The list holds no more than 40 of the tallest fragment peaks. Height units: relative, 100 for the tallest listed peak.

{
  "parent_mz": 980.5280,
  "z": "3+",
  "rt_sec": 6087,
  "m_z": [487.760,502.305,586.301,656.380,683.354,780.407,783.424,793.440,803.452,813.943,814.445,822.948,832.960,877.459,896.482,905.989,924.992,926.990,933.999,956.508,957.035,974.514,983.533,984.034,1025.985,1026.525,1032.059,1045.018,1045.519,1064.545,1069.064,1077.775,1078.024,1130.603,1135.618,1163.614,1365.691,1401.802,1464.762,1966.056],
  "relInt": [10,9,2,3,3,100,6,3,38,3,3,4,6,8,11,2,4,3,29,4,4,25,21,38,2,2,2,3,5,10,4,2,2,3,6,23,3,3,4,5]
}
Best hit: MGLPPPPIPPPPPLSSSFGVPPPPPGIHY
Estimated confidence: highly likely
Modified residues: none
Chemical formula: C143H211N31O34S
Theoretical neutral mass: 2938.5455 Da
Explained intensity: 50%
Bonds covered: 8 of 28
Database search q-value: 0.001
Protein's organism: Mus musculus
Observed mass: 2938.562 Da
Peak assignments:
780.407 y(7)
803.452 b(8)
974.514 y(9)
487.760 y(9)^2
502.305 internal-PPPPI
877.459 y(8)
1966.056 b(20)
1069.064 y(21)^2
1130.603 y(11)
1401.802 b(14)
683.354 y(6)
586.301 y(5)

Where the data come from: Derived from Mus musculus. enzyme=trypsin. MS instrument: Orbitrap Fusion Lumos | fragmentation: CID.